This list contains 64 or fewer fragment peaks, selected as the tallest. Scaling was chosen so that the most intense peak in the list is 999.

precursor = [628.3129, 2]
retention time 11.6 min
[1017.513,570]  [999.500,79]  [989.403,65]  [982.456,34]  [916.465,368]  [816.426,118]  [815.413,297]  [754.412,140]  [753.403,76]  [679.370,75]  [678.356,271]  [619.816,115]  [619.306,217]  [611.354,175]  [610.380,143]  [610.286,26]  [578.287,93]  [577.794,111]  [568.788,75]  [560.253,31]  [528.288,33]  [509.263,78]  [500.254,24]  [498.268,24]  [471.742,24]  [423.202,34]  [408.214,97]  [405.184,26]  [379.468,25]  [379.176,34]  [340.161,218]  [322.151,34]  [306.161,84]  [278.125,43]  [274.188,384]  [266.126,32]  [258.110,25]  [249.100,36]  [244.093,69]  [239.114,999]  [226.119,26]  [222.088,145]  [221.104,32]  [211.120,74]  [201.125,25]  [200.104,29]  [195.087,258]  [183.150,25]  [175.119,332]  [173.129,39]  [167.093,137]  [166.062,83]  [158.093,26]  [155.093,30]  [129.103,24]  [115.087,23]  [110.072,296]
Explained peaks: 175.12 y1; 274.19 y2; 678.36 y6; 815.41 y7; 408.21 y7^2+; 916.47 y8; 1017.51 y9; 509.26 y9^2+; 577.79 y10^2+; 239.11 b2; 340.16 b3; 158.09 y1-NH3; 999.50 y9-H2O; 500.25 y9-H2O^2+; 568.79 y10-H2O^2+; 221.10 b2-H2O; 322.15 b3-H2O; 423.20 b4-H2O; 560.25 b5-H2O; 211.12 a2; 619.31 parent-H2O^2+; 167.09 int(HG-CO); 195.09 int(HG); 110.07 Imm-H
Suggested sequence: THTTHGFAEVR (prob. 99%)
Error: +0.6 ppm | Intensity explained: 72% | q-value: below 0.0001 | Source protein: General secretion pathway protein L (MXAN_2504, Q1D9F0) | Residues: 25-35 | Measured neutral mass: 1254.611 Da

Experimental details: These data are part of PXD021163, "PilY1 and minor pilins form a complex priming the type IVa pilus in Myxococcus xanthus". The sample comes from Myxococcus xanthus DK 1622. Conditions of this sample: strain: DK1622 derivative. Digestion protease: trypsin. Measured on Q Exactive.